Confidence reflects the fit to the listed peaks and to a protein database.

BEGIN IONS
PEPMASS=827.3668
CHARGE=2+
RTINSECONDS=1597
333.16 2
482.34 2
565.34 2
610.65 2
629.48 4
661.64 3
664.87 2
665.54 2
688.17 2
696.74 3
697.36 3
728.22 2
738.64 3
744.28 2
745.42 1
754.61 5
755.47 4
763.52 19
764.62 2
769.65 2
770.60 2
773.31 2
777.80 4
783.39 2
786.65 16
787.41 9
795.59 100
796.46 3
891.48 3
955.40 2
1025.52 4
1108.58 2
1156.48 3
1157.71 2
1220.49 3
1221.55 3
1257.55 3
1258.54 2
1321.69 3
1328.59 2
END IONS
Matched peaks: 333.16 = b3 | 482.34 = y4 | 629.48 = y5 | 661.64 = y11++ | 744.28 = y6 | 754.61 = b13++ | 763.52 = b7 | 764.62 = b7 isotope | 891.48 = y7 | 1025.52 = b9 | 1220.49 = y10 | 1321.69 = y11
Proposed peptide: NFATSNKM(ox)DM(ox)TFSK
Match probability: 99%
Close rivals: nothing close
Chemical formula: C69H108N18O25S2 | Calculated monoisotopic mass: 1652.7174 Da | Mass error: +1.0 ppm | Cleavages seen: 7 of 13 | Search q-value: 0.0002 | Protein match: Apolipoprotein B-100 (APOB, P04114) | Location: 1580-1593 | Observed mass: 1652.719 Da

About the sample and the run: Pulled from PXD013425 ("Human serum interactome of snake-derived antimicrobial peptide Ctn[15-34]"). This sample is of Homo sapiens origin. The proteins had been digested by trypsin. Instrument used: LTQ Orbitrap Velos. Fragmentation used: CID. Fragment masses are of low resolution, good to about 0.5 m/z.